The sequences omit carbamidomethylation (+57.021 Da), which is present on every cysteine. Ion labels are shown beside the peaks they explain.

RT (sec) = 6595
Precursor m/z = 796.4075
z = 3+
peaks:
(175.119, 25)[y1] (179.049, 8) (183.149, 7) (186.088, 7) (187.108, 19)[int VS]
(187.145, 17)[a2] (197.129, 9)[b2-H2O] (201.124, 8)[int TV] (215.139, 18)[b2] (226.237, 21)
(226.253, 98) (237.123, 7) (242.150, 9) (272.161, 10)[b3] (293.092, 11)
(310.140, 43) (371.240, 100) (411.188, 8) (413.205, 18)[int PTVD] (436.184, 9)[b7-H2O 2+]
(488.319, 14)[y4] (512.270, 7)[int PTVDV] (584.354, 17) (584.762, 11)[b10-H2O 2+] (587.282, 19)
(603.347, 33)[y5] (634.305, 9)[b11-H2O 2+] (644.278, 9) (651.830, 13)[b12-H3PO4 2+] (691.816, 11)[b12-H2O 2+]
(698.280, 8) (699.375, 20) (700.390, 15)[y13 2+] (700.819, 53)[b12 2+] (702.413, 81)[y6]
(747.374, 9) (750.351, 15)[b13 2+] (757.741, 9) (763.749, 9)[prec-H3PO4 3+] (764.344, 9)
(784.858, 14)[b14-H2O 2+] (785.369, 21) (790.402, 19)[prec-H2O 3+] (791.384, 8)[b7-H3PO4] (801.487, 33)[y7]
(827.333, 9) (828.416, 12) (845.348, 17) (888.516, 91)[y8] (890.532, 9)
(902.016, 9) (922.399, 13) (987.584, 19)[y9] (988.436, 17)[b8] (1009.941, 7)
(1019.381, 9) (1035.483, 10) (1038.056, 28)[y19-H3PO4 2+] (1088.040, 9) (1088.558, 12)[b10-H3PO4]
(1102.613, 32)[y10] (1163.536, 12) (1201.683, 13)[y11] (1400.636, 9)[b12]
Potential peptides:
1. LTGM(ox)S(ph)FRVPTVDVSVVDLTVR (confidence 0.99)
Elemental formula: C101H172N27O35PS
Calculated monoisotopic mass: 2386.1967 Da
Mass error: +1.6 ppm
Intensity explained: 56%
Neutral mass: 2386.201 Da
Order taken from the database: L1-T2, M4-V8, P9-T10, L18-V20

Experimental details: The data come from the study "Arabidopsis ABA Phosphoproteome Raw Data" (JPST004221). The sample comes from Arabidopsis thaliana. Cleavage enzyme: trypsin. Spectra were acquired by HCD fragmentation; the instrument was Q Exactive.